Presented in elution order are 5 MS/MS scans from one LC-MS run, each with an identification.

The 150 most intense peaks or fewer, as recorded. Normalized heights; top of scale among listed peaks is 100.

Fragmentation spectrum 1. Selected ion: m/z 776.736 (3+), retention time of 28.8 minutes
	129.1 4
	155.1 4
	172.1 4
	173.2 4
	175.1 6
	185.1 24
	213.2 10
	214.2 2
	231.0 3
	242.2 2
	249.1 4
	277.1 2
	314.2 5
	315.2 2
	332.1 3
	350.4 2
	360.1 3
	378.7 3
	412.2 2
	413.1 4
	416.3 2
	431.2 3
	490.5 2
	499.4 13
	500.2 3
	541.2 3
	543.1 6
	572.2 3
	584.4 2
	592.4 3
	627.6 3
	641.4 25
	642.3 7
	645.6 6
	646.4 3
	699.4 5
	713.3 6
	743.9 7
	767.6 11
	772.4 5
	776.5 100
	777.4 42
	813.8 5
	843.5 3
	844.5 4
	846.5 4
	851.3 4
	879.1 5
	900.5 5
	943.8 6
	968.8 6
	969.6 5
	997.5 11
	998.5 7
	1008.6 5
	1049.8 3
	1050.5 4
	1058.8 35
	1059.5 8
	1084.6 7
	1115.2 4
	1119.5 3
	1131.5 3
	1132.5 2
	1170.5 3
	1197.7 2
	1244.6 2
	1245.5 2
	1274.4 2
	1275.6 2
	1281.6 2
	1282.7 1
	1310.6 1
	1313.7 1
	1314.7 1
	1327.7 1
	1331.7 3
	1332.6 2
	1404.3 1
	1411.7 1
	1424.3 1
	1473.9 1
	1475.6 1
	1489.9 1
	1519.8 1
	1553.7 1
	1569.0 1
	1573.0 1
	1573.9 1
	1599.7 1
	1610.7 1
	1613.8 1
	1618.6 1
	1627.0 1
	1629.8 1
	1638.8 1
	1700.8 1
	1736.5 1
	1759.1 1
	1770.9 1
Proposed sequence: VITEEMNGKEISPGSGPGEIRK, 99%
Peak labels:
mz,ion
129.1,y(1)-H2O
185.1,a(2)
213.2,b(2)
314.2,b(3)
350.4,y(6)(2+)
378.7,y(7)(2+)
416.3,y(3)
499.4,y(10)(2+)
543.1,y(11)(2+)
572.2,b(5)
584.4,y(5)-H2O
699.4,y(6)
813.8,y(16)(2+)
843.5,y(8)
846.5,a(8)
879.1,y(17)(2+)
900.5,y(9)
943.8,y(18)(2+)
997.5,y(10)
998.5,y(10) 13C
1049.8,y(20)-H2O(2+)
1058.8,y(20)(2+)
1084.6,y(11)
1115.2,y(21)(2+)
1131.5,b(10)
1132.5,b(10) 13C
1197.7,y(12)
1244.6,b(11)
1313.7,b(12)-H2O
1314.7,b(12)-NH3
1331.7,b(12)
1332.6,b(12) 13C
1629.8,b(16)

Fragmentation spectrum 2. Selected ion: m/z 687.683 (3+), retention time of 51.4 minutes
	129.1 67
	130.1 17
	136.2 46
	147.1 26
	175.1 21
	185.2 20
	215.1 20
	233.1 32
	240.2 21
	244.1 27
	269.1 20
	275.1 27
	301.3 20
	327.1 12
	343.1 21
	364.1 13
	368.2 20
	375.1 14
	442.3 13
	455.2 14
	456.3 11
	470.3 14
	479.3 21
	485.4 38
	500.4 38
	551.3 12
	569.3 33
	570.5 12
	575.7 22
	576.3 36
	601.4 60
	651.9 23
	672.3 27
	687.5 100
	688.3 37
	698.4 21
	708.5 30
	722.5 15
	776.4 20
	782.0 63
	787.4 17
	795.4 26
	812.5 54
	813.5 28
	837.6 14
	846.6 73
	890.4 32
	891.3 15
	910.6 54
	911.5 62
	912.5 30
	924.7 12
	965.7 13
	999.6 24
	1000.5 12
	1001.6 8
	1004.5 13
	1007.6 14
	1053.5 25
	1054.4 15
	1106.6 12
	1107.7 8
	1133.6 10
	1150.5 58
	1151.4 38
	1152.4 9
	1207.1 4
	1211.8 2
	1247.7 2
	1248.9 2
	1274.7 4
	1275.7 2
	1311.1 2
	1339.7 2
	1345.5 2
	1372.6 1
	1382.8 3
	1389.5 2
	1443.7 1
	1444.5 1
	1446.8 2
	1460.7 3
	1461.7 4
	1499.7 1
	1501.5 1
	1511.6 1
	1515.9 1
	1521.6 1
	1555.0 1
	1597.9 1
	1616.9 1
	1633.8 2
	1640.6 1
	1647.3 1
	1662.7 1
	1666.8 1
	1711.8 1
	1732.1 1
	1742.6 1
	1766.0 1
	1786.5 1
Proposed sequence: KDLLVENVPYCDAPTQKQ, 90%
Peak labels:
mz,ion
129.1,y(1)-H2O
136.2,imm(Y)
147.1,y(1)
244.1,b(2)
275.1,y(2)
301.3,y(5)(2+)
442.3,a(4)
470.3,b(4)
551.3,b(5)-H2O
569.3,b(5)
570.5,b(5) 13C
575.7,y(10)(2+)
601.4,y(5)
672.3,y(6)
698.4,b(6)
787.4,y(7)
795.4,b(7)-NH3
812.5,b(7)
813.5,b(7) 13C
890.4,y(8)
891.3,y(8) 13C
911.5,b(8)
912.5,b(8) 13C
1053.5,y(9)
1054.4,y(9) 13C
1150.5,y(10)
1151.4,y(10) 13C
1274.7,b(11)
1275.7,b(11) 13C
1345.5,y(12)-H2O
1389.5,b(12)
1460.7,b(13)

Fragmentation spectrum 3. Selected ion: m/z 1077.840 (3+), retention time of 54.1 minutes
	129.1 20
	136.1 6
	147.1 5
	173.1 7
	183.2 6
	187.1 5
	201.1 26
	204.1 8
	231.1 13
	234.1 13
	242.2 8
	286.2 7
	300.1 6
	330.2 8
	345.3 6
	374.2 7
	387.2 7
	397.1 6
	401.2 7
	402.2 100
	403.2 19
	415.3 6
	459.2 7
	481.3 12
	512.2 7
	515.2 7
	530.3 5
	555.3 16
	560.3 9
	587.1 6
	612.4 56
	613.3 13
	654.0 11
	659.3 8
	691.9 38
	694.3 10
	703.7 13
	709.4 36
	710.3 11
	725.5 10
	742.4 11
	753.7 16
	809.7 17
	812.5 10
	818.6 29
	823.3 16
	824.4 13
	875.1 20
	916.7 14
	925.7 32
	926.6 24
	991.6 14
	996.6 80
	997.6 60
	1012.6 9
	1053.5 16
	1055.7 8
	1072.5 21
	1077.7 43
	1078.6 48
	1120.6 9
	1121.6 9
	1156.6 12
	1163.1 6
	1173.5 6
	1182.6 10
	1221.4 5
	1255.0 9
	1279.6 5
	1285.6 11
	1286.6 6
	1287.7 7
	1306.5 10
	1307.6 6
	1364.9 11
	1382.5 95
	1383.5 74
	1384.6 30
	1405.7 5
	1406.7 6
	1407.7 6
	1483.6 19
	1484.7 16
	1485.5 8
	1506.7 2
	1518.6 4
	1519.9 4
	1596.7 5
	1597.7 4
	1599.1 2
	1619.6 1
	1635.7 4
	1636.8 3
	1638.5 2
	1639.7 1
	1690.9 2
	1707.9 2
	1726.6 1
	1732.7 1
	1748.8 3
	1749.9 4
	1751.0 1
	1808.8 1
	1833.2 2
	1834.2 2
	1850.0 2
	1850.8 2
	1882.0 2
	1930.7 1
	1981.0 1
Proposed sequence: IKETKEVYEGEVTELTPCETENPMGGYGK, 90%
Peak labels:
mz,ion
129.1,y(1)-H2O
136.1,imm(Y)
147.1,y(1)
187.1,y(2)-NH3
204.1,y(2)
242.2,b(2)
481.3,y(5)
612.4,y(6)
613.3,y(6) 13C
654.0,b(11)(2+)
691.9,y(13)(2+)
703.7,b(12)(2+)
709.4,y(7)
710.3,y(7) 13C
742.4,y(14)(2+)
809.7,b(14)-H2O(2+)
818.6,b(14)(2+)
823.3,y(8)
875.1,b(15)(2+)
916.7,b(16)-H2O(2+)
925.7,b(16)(2+)
991.6,b(8)
1053.5,y(10)
1120.6,b(9)
1182.6,y(11)
1285.6,y(12)
1286.6,y(12) 13C
1306.5,b(11)
1382.5,y(13)
1383.5,y(13) 13C
1405.7,b(12)
1406.7,b(12) 13C
1483.6,y(14)
1484.7,y(14) 13C
1506.7,b(13)
1596.7,y(15)
1597.7,y(15) 13C
1635.7,b(14)
1636.8,b(14) 13C
1748.8,b(15)
1749.9,b(15) 13C
1850.0,b(16)
1850.8,b(16) 13C

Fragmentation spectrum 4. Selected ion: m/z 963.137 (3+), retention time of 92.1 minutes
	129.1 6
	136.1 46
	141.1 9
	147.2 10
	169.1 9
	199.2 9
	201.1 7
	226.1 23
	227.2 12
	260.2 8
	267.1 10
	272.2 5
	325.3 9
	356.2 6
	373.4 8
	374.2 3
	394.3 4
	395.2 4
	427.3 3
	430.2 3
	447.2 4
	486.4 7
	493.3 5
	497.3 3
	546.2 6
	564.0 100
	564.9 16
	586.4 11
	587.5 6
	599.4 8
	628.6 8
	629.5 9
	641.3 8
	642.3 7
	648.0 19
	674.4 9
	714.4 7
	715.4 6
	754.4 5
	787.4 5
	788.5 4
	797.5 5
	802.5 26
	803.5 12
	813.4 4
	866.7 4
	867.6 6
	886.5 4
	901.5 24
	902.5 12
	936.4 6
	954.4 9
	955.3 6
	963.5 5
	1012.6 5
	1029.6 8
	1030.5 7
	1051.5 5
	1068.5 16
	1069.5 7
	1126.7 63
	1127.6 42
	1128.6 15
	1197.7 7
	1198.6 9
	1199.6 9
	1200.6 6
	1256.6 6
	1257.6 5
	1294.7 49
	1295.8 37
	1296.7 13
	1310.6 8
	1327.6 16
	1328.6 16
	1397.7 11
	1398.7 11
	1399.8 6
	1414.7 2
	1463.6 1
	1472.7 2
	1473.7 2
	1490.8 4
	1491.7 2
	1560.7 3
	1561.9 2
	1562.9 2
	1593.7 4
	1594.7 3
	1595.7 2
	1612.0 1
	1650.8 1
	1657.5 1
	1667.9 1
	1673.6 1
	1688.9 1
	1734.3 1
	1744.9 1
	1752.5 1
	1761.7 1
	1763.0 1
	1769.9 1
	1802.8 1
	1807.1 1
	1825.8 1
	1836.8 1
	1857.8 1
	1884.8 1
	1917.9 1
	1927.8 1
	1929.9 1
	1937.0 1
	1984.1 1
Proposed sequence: LLEGDGGPNTGGMGAYCPAPQVSNDLLLK, 90%
Peak labels:
mz,ion
129.1,y(1)-H2O
136.1,imm(Y)
147.2,y(1)
199.2,a(2)
260.2,y(2)
373.4,y(3)
486.4,y(4)
564.0,y(10)(2+)
599.4,y(11)(2+)
628.6,b(14)(2+)
642.3,b(7)
648.0,y(12)(2+)
797.5,b(17)(2+)
802.5,y(7)
803.5,y(7) 13C
901.5,y(8)
902.5,y(8) 13C
936.4,b(10)-H2O
954.4,b(10)
955.3,b(10) 13C
1012.6,y(9)-NH3
1029.6,y(9)
1051.5,b(12)-NH3
1068.5,b(12)
1069.5,b(12) 13C
1126.7,y(10)
1127.6,y(10) 13C
1197.7,y(11)
1199.6,b(13)
1200.6,b(13) 13C
1256.6,b(14)
1294.7,y(12)
1295.8,y(12) 13C
1310.6,b(15)-NH3
1327.6,b(15)
1328.6,b(15) 13C
1397.7,y(13)
1398.7,y(13) 13C
1472.7,b(16)-H2O
1473.7,b(16)-NH3
1490.8,b(16)
1491.7,b(16) 13C
1560.7,y(14)
1593.7,b(17)
1594.7,b(17) 13C
1688.9,y(16)
1761.7,b(19)

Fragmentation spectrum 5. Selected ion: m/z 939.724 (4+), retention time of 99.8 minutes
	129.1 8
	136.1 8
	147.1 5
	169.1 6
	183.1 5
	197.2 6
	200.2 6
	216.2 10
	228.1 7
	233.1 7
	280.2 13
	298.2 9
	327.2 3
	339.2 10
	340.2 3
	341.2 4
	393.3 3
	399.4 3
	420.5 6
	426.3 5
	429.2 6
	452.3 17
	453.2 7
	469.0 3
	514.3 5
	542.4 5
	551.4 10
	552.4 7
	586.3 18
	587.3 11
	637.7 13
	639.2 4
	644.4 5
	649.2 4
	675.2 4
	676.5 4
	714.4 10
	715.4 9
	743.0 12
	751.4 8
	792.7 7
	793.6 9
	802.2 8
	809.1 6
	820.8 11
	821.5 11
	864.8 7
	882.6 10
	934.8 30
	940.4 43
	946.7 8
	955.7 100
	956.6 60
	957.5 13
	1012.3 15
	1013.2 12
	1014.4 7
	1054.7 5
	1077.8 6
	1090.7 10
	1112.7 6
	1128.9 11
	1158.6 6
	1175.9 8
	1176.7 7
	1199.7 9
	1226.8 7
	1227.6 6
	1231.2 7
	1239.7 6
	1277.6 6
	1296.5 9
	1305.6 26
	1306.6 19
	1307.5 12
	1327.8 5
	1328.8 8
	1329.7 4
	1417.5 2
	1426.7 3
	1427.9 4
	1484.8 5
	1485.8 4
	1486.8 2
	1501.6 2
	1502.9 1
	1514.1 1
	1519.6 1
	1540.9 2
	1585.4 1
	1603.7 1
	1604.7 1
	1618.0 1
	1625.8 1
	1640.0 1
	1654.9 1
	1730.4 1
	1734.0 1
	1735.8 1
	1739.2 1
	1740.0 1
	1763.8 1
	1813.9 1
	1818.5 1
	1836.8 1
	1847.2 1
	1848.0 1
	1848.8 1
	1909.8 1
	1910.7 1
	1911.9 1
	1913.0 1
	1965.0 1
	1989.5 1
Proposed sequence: SQAEDVRVEGSFPVTMLPGDGVGPELMHAVKEVFK, 98%
Peak labels:
mz,ion
129.1,y(1)-H2O
147.1,y(1)
197.2,y(3)(2+)
216.2,b(2)
393.3,y(3)
514.3,b(5)-NH3
637.7,y(18)(3+)
714.4,y(12)(2+)
743.0,y(13)(2+)
751.4,b(14)(2+)
802.2,b(15)(2+)
820.8,y(7) or y(15)(2+)
946.7,y(18)-H2O(2+)
955.7,y(18)(2+)
1012.3,y(19)(2+)
1077.8,y(20)(2+)
1158.6,b(11)
1305.6,b(12)
1306.6,b(12) 13C
1427.9,y(12)

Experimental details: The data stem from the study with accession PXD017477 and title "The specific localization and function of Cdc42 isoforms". The sample was taken from Homo sapiens. Sample details: strain: HEK; material: cell lysate; extract: GFP-Trap immunoprecipitation, on-bead trypsin/LysC digest; time: 2 days after transfection. Digestion of the proteins employed trypsin. Mass spectrometer Orbitrap Fusion, fragmentation HCD. Fragment tolerance: 0.5 m/z.